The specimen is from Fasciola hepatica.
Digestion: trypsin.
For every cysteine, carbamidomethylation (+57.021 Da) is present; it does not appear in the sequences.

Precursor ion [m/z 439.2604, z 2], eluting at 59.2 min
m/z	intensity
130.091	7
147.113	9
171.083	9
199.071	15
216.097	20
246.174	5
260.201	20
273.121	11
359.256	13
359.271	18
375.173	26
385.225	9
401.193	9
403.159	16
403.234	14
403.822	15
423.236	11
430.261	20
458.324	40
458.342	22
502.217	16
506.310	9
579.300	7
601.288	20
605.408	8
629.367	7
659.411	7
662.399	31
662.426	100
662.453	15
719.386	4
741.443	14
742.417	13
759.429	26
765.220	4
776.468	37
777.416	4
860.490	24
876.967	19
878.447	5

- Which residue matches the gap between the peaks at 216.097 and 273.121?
  gap=57.024; residue=glycine (G); residue mass=57.021

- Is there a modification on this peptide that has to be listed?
  No, none.

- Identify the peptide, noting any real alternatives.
  TNGFVVIK, probability 99%

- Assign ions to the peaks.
  147.113: y1
260.201: y2
359.271: y3
458.342: y4
605.408: y5
662.426: y6
776.468: y7
216.097: b2
273.121: b3
759.429: y7-NH3
199.071: b2-NH3
403.159: b4-NH3
601.288: b6-NH3
430.261: precursor-H2O(2+)
403.234: internal GFVV